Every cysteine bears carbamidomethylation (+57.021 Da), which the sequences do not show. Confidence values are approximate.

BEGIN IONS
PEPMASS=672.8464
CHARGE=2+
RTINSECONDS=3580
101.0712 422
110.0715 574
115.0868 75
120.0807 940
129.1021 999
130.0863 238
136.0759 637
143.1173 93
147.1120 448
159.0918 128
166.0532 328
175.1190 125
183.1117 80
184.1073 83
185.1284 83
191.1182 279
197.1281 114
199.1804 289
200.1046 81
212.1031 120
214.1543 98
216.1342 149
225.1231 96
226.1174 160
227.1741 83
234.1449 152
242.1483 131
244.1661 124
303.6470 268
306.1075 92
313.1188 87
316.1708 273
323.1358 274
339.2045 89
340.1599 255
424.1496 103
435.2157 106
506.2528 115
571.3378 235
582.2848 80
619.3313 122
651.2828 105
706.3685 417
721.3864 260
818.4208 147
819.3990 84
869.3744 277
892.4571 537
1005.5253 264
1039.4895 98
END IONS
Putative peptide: NPQLWSLASNSK (0.99)
Modifications: none; Theoretical neutral mass: 1343.6834 Da; Bond coverage: 9 of 11; Order not fixed by the main ion series: N1-P2, S9-N10
Ion assignments:
101.0712  imm. Q
129.1021  y1-H2O
130.0863  y1-NH3
147.1120  y1
159.0918  imm. W
184.1073  a2
212.1031  b2
216.1342  y2-H2O
234.1449  y2
323.1358  b3-NH3
340.1599  b3
435.2157  y4
506.2528  y5
619.3313  y6
706.3685  y7
892.4571  y8
1005.5253  y9

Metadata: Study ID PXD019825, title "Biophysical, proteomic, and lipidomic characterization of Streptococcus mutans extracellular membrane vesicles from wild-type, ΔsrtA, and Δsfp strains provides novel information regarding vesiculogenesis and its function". The sample is from Streptococcus mutans serotype C. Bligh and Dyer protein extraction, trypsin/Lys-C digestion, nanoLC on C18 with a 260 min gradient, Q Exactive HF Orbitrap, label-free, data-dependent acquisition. Sample conditions: material: cytoplasmic membrane; medium: Terleckyj defined medium; genotype: srtA deletion. Peptides were generated by digestion with trypsin. MS used: Q Exactive HF.